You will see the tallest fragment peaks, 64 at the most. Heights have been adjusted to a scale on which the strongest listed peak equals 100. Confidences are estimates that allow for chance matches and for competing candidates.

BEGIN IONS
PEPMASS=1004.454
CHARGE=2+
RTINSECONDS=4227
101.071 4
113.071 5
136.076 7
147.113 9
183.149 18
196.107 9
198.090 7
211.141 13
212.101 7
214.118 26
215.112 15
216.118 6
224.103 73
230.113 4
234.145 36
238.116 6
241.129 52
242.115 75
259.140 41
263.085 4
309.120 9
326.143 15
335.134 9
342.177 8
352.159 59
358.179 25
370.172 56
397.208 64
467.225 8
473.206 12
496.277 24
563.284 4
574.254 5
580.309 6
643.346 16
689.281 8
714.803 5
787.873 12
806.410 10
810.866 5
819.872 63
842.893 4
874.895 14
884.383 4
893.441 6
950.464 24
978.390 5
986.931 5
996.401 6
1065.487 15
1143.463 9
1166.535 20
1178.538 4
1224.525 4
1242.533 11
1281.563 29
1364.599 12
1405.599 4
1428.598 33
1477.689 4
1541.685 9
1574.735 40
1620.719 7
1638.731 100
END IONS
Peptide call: (+26)-NTQPIM(ox)DTDGSYFVYSK
Estimated confidence: very likely
Monoisotopic mass: 2006.8932 Da; Bond coverage: 15 of 16; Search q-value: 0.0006; Measured neutral mass: 2006.893 Da; Stretches of unproven order: N1-T2
Identified fragments: imm(Q) at 101.07; a1 at 113.07; imm(Y) at 136.08; y1 at 147.11; int. TQ-18 at 212.10; a2 at 214.12; b2-18 at 224.10; int. TQ at 230.11; y2 at 234.15; b2 at 242.12; a3 at 342.18; b3-18 at 352.16; int. PIM(ox) at 358.18; b3 at 370.17; y3 at 397.21; b4 at 467.23; int. PIM(ox)D at 473.21; y4 at 496.28; b5-17 at 563.28; int. PIM(ox)DT at 574.25; b5 at 580.31; y5 at 643.35; int. PIM(ox)DTD at 689.28; y12^2 at 714.80; y14-64^2 at 787.87; y6 at 806.41; y14-18^2 at 810.87; y14^2 at 819.87; y15-18^2 at 874.90; y7 at 893.44; y8 at 950.46; y9 at 1065.49; y10 at 1166.54; y11 at 1281.56; y12-64 at 1364.60; y12 at 1428.60; y13-64 at 1477.69; y13 at 1541.69; y14-64 at 1574.74; y14-18 at 1620.72; y14 at 1638.73

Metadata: Digestion was done with trypsin. Measurements were performed with LTQ Orbitrap Elite as the instrument.